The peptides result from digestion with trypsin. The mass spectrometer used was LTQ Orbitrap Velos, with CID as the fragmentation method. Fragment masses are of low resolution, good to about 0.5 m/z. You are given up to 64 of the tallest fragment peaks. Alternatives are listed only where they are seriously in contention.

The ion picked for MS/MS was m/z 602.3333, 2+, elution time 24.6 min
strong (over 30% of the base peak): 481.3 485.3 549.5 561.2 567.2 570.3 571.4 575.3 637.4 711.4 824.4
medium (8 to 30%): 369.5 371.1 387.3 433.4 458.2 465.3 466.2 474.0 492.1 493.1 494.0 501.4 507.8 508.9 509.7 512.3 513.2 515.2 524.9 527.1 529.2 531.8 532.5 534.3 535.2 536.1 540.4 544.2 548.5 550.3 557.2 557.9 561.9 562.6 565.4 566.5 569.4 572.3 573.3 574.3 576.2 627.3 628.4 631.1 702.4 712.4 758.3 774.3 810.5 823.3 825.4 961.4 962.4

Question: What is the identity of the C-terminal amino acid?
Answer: Lysine (K).

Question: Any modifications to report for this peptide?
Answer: Reportable modification: yes; a heavy SILAC label on K11.

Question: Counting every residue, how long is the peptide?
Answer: Residue count: 11.

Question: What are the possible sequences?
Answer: ANGHLLLNSEK[+8.0142]
Estimated probability: 99%

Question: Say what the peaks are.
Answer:
371.1 y3
481.3 y8^2
485.3 y4
493.1 b5
567.2 y10^2
702.4 b7-17
711.4 y6
712.4 y6 iso1
824.4 y7
825.4 y7 iso1
961.4 y8
962.4 y8 iso1

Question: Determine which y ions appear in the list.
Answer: y3, y4, y6, y7, y8 and y10.

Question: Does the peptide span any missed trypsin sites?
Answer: No.

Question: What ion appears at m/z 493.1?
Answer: The peak at m/z 493.1 belongs to b5, i.e. the first 5 residues (ANGHL), charge 1+.